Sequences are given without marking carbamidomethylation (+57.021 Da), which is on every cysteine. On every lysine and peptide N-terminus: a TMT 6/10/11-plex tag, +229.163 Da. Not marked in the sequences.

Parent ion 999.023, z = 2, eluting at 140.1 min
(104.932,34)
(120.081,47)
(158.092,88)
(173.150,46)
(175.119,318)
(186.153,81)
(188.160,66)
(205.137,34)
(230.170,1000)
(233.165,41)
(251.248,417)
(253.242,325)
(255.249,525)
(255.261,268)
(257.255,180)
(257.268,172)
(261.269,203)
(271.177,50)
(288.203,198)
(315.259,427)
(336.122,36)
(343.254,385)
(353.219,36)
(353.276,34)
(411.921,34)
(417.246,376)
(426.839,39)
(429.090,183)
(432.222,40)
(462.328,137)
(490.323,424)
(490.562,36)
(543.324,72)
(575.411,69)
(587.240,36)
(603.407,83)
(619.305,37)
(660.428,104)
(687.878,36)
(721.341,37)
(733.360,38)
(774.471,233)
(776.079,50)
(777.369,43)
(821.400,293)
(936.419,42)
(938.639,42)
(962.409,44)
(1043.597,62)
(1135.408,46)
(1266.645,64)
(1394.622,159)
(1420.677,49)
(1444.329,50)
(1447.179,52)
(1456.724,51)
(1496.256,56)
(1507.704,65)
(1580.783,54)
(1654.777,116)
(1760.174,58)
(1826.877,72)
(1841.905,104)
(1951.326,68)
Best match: IFIGNLSSDTTSDELR [0.99]
Mods: only the fixed ones
Formula: C83[13C]4H142N21[15N]O31
Explained intensity: 50%
Bond coverage: 11 of 15
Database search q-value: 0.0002
From protein: RNA binding motif protein 4.1 (A0A3Q2EG00)
Protein positions: 4-19
Organism: Cyprinodon variegatus
Assignments: Imm-F at 120.08 | y(1)-NH3 at 158.09 | y(1) at 175.12 | whole tag at 230.17 | y(2)-NH3 at 271.18 | y(2) at 288.20 | a(1) at 315.26 | b(1) at 343.25 | y(3) at 417.25 | FIGN internal at 432.22 | a(2) at 462.33 | b(2) at 490.32 | a(3) at 575.41 | b(3) at 603.41 | y(5) at 619.31 | b(4) at 660.43 | b(5) at 774.47 | y(7) at 821.40 | y(8) at 936.42

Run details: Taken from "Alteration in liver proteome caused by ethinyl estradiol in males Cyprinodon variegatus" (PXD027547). Sample from Cyprinodon variegatus. The protein sample was treated with trypsin for digestion. MS used: LTQ Orbitrap Elite.